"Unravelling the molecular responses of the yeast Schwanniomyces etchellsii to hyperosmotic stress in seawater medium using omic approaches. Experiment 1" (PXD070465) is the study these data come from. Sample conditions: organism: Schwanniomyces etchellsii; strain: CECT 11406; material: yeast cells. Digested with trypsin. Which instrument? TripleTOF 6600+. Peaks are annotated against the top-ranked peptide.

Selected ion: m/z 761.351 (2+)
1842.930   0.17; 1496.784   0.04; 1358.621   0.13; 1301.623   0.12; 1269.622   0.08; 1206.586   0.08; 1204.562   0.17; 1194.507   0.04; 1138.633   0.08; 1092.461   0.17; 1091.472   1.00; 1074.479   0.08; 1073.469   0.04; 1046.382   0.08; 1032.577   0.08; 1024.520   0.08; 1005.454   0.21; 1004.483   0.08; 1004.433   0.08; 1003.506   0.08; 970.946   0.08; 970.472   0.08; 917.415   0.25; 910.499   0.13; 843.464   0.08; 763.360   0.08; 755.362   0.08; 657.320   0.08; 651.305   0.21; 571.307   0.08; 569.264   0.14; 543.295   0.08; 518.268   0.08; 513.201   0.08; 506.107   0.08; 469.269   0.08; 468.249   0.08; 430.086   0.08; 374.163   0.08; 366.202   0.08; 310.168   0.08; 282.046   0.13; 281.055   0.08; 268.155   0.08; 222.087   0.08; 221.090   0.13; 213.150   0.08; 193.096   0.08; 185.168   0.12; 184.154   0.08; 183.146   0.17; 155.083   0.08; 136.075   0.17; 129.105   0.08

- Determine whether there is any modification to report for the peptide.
  Nope.

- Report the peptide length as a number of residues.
  13 residues long.

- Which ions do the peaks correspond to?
    136.075 Y immonium
  193.096 a2+
  221.090 b2+
  518.268 b5+
  651.305 y11++
  917.415 y7+
  1004.433 y8+
  1073.469 y9-H2O+
  1091.472 y9+
  1194.507 b11-H2O+
  1204.562 y10+
  1301.623 y11+
  1358.621 y12+

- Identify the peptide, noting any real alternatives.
  YGPISSPYSEMYK - 99%

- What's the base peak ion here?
  That's y9+ at m/z 1091.472, in other words the last 9 residues (SSPYSEMYK), charge 1+.